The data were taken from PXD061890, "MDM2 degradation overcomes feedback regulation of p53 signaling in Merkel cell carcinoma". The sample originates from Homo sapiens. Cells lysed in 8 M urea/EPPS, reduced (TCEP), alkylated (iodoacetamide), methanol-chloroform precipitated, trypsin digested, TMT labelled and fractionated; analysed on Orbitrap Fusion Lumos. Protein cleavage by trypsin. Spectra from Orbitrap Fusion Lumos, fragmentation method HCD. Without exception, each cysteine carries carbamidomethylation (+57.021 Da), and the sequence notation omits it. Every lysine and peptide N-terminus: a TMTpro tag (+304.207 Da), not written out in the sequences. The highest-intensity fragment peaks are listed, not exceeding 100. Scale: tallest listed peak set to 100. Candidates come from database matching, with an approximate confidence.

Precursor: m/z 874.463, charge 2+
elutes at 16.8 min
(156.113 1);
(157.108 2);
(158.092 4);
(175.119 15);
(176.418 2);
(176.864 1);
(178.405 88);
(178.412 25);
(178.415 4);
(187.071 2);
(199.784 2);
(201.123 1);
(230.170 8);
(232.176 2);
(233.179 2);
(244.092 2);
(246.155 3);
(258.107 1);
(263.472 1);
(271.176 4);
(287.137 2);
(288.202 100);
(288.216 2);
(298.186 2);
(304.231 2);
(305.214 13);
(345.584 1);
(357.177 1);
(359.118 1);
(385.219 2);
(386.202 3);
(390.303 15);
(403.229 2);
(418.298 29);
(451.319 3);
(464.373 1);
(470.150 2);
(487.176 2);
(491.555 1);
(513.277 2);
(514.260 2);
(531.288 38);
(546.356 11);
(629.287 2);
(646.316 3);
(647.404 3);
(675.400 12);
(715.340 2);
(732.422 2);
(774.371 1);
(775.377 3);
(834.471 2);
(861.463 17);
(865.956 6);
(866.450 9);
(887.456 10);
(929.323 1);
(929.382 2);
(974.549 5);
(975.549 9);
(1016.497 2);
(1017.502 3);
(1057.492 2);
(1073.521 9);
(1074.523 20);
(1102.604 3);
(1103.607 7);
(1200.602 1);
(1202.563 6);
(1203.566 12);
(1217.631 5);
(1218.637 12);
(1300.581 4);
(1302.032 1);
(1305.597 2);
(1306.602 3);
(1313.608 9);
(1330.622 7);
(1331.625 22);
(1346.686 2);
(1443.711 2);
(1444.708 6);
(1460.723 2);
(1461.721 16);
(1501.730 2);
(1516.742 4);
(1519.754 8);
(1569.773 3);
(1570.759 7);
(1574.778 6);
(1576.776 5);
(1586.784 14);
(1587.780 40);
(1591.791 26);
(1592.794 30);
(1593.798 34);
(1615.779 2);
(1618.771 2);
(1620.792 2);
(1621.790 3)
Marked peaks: y1+ +R (175.119), y2+ +L (288.202), y3+ +D (403.229), y4+ +Q (531.288), y5+ +D (646.316), y6+ +Q (774.371), y7+ +I (887.456), y8+ +E (1016.497), y9+ +G (1073.521), y10+ +E (1202.563), y11+ +Q (1330.622), b1+ +I (418.298), b2+ +Q (546.356), b3+ +E (675.400), b4+ +G (732.422), b5+ +E (861.463), b6+ +I (974.549), b7+ +Q (1102.604), b8+ +D (1217.631), b10+ +QD (1460.723), y1-H2O+ (157.108), y1-NH3+ (158.092), y2-NH3+ (271.176), y3-H2O+ (385.219), y3-NH3+ (386.202), y4-H2O+ (513.277), y4-NH3+ (514.260), y5-NH3+ (629.287), b8-NH3+ (1200.602), a1+ (390.303), a3+ (647.404), int. IQD (357.177), int. DQD (359.118), int. QDQD (487.176), cleaved tag (305.214)
Candidate sequences:
- IQEGEIQDQDLR [99%]
PTMs: only the fixed ones
Share of listed intensity explained: 40%
Bonds covered: 11 of 11
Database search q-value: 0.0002
Protein match: Centrosome-associated protein CEP250 (CEP250, Q9BV73)
Protein's organism: Homo sapiens
Measured neutral mass: 1746.911 Da